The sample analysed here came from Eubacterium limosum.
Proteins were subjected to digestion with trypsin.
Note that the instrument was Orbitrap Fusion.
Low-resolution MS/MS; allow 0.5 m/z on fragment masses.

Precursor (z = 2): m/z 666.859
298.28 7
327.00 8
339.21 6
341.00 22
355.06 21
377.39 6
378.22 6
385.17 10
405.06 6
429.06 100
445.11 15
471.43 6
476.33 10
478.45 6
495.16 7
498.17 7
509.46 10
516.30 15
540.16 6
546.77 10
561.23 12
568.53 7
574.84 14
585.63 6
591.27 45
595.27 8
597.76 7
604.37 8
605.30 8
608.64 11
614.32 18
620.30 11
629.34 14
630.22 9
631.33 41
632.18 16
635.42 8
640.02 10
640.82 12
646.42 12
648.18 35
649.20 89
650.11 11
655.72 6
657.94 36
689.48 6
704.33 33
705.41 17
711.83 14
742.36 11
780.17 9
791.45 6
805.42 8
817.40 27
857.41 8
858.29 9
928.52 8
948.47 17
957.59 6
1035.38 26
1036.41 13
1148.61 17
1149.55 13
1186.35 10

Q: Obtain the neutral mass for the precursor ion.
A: Applying (m/z − 1.00728) × 2 yields 1331.703 Da.

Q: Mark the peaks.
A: 405.06 y3+ +EEK; 476.33 y4+ +A; 591.27 y5+ +D; 704.33 y6+ +L; 817.40 y7+ +I; 948.47 y8+ +M; 1035.38 y9+ +S; 1148.61 y10+ +L; 574.84 y10++; 298.28 b3+ +IAL; 385.17 b4+ +S; 516.30 b5+ +M; 629.34 b6+ +I; 742.36 b7+ +L; 857.41 b8+ +D; 928.52 b9+ +A; 498.17 b5-H2O+; 657.94 prec-H2O++; 705.41 y6+ isotope; 1036.41 y9+ isotope; 1149.55 y10+ isotope

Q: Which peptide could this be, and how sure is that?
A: IALSMILDAEEK
Confidence: confident, 99%

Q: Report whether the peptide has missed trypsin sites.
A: None.

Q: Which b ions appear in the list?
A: b3, b4, b5, b6, b7, b8 and b9.

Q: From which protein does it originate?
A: Cysteine synthase (B2M23_03850, A0AAC9QSC8), residues 49 to 60 (shared; other genes: 2).

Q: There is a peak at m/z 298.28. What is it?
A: m/z 298.28 is b3+: the first 3 residues (IAL), charge 1+.